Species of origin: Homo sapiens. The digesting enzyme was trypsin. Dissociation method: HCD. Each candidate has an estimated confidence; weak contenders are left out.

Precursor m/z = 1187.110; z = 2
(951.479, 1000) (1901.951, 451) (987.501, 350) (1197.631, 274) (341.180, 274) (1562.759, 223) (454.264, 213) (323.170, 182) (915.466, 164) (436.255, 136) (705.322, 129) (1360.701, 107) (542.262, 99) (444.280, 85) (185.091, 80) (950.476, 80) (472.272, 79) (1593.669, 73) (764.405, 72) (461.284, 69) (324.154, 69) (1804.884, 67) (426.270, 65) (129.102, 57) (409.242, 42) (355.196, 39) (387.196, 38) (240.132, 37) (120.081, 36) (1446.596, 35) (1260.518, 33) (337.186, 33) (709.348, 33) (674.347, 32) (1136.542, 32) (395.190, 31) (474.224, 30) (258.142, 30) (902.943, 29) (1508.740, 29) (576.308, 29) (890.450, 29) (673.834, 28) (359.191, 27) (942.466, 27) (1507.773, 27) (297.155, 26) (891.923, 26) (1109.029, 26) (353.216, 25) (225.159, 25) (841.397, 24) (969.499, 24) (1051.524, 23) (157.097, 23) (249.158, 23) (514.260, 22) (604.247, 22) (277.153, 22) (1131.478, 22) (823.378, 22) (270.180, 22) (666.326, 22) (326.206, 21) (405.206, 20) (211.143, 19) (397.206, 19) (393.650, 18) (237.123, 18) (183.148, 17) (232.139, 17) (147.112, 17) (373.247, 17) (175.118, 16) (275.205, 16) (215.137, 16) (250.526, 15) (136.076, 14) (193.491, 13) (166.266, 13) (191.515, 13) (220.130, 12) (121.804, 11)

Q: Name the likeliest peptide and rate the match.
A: GVTTLPPEAFYPIPWQDWKK
Match probability: 0.99
Runners-up: none close

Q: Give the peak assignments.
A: F immonium at 120.081, a2 at 129.102, Y immonium at 136.076, y1 at 147.112, b2 at 157.097, internal-LP-CO at 183.148, internal-LP at 211.143, internal-TL at 215.137, b3-H2O at 240.132, b3 at 258.142, y2 at 275.205, internal-PPE at 324.154, b4-H2O at 341.180, b4 at 359.191, internal-PPEA at 395.190, internal-TLPP at 409.242, a5 at 444.280, b5-H2O at 454.264, y3 at 461.284, b5 at 472.272, internal-PPEAF at 542.262, y4 at 576.308, internal-PPEAFY at 705.322, internal-PWQDWK at 841.397, y6 at 890.450, y14²⁺ at 902.943, y15-H2O²⁺ at 942.466, y15²⁺ at 951.479, y7-H2O at 969.499, y7 at 987.501, y9 at 1197.631, y10 at 1360.701, y11 at 1507.773, y14 at 1804.884, y15 at 1901.951

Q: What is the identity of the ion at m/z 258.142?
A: The ion observed at m/z 258.142 is b3. It represents the first 3 residues (GVT), charge 1+.